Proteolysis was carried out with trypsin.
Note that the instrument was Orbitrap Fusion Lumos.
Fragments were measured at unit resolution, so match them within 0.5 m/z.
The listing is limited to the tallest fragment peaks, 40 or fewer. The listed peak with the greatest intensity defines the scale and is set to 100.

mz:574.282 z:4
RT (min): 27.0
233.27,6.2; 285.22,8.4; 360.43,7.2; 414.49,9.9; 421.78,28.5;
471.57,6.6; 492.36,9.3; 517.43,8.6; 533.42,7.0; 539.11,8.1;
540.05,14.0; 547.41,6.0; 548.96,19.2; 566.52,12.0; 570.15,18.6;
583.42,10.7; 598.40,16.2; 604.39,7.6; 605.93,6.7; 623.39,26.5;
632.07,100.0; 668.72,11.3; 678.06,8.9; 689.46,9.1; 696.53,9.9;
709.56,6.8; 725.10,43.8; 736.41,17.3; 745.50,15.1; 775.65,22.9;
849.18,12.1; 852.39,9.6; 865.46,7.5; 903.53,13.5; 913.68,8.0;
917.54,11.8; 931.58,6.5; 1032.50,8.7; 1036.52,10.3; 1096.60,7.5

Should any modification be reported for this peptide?
Negative.

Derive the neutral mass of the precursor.
2293.099 Da, i.e. (m/z − 1.00728) × 4.

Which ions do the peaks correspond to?
y12++: 632.07
y14++: 725.10
y12+++: 421.78
y15++: 775.65
parent-H2O++++: 570.15
b5: 598.40
b6: 745.50
y10++: 540.05
b8 or b17++: 903.53
y16++: 849.18
y16+++: 566.52
y11++: 583.42
y13++: 696.53
b9: 1032.50
b2: 285.22
y17++: 913.68
y9++: 471.57

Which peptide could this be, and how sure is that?
HFLAEFTGEPSHAGARPEQGR
Chance of being right: 99%

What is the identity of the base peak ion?
The ion at m/z 632.07 is y12++, corresponding to the last 12 residues (PSHAGARPEQGR), charge 2+.

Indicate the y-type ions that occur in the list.
y9, y10, y11, y12, y13, y14, y15, y16 and y17.

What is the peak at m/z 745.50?
The m/z 745.50 peak is b6, meaning the first 6 residues (HFLAEF), charge 1+.